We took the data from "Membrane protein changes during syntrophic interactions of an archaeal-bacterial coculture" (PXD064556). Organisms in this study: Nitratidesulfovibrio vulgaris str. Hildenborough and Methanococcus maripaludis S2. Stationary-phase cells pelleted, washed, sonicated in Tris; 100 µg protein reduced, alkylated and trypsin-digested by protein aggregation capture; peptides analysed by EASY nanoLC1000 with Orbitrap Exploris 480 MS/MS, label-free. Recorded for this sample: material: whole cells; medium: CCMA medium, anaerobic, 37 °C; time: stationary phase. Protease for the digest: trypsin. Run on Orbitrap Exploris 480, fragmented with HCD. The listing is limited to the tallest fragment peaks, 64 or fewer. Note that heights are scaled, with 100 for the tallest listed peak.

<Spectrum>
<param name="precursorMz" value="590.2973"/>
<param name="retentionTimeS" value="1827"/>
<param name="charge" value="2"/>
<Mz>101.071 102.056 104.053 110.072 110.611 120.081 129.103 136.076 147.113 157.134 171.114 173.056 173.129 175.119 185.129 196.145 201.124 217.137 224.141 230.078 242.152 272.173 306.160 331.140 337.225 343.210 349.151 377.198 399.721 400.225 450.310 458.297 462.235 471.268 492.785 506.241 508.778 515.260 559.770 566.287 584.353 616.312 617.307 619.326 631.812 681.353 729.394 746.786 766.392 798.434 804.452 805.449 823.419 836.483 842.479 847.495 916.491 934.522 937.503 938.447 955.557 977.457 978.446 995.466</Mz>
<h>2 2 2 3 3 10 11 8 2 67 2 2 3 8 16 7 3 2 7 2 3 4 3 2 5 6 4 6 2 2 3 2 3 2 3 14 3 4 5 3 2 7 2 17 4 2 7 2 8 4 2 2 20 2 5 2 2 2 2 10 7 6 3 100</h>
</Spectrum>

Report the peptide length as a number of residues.
Its length is 11 residues.

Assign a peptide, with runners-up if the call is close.
AIGN(deam)GFIEAMR (almost certain)

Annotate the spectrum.
- y(9)+, 995.466
- a(2)+, 157.134
- y(7)+, 823.419
- y(5)+, 619.326
- b(2)+, 185.129
- y(4)+, 506.241
- y(8)+, 938.447
- imm. F, 120.081
- y(6)+, 766.392
- y(1)+, 175.119
- b(3)-H2O+, 224.141
- y(3)+, 377.198
- y(9)-H2O+, 977.457
- y(2)+, 306.160
- b(3)+, 242.152
- y(9)-NH3+, 978.446
- int IG, 171.114
- imm. E, 102.056
- imm. M, 104.053
- int GN(deam), 173.056
- int GN(deam)G, 230.078

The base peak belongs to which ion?
The annotation at m/z 995.466 is y(9)+, which stands for the last 9 residues (GNGFIEAMR), charge 1+.

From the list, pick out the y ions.
y1, y2, y3, y4, y5, y6, y7, y8 and y9.

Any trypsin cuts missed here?
No, none.

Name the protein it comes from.
Oxidoreductase, 2-nitropropane dioxygenase family (DVU_2064, Q72AD3, Nitratidesulfovibrio vulgaris), residues 281 to 291.